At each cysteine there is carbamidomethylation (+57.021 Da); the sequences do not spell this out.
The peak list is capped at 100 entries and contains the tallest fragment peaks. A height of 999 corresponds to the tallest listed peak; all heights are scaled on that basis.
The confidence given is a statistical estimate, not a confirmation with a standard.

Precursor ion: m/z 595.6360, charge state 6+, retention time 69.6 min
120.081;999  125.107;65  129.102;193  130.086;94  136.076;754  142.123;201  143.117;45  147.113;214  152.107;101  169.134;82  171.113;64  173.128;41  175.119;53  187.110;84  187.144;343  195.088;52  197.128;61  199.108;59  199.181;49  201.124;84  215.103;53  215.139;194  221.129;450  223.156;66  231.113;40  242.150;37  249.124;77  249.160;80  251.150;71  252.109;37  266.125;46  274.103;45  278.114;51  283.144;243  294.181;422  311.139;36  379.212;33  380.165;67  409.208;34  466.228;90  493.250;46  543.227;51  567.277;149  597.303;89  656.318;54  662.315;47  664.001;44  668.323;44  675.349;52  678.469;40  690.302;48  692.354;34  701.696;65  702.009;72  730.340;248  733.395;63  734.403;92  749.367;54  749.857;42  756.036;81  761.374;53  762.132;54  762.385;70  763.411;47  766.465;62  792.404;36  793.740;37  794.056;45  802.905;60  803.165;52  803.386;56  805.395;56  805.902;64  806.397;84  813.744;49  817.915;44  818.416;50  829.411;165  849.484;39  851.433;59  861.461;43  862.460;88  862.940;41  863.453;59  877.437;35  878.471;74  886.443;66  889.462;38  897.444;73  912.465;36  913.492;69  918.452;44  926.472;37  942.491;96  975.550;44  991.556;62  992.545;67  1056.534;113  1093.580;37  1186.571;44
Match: LTFYNAGHIIGSAMAHLHIGDGVHNLVYTGDFK, 99%
Mass error: +0.1 ppm | Share of listed intensity explained: 64% | Bonds covered: 17 of 32 | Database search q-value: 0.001 | Residues the ladder does not order: L1-T2, F3-I9, G11-L17, G20-D21, G22-V23
Assigned peaks:
- 120.081: immonium F
- 129.102: y1-H2O
- 130.086: y1-NH3
- 136.076: immonium Y
- 143.117: int IG-CO
- 147.113: y1
- 171.113: int IG
- 187.144: a2
- 195.088: int GH
- 197.128: b2-H2O
- 215.139: b2
- 221.129: int TF-CO
- 223.156: int HI-CO
- 231.113: int TF-H2O
- 249.124: int TF
- 251.150: int HI
- 252.109: int HN
- 266.125: int AGH
- 274.103: int TGD
- 278.114: int YN
- 283.144: int FY-CO
- 294.181: y2
- 311.139: int FY
- 379.212: int AGHI
- 380.165: int NAGH
- 409.208: y3
- 466.228: y4
- 567.277: y5
- 597.303: y10^2
- 675.349: y12^2
- 730.340: y6
- 749.367: b7-H2O
- 761.374: y14^2
- 813.744: y23^3
- 817.915: y15^2
- 818.416: y15^2 isotope
- 829.411: y7
- 851.433: y24^3
- 877.437: y16-H2O^2
- 886.443: y16^2
- 942.491: y8
- 1056.534: y9

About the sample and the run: Conditions of this sample: organism: Metallosphaera javensis; material: whole cells; treatment: none (host monoculture). Digestion: trypsin. Fragmentation was carried out by HCD, with Orbitrap Exploris 480 as the instrument.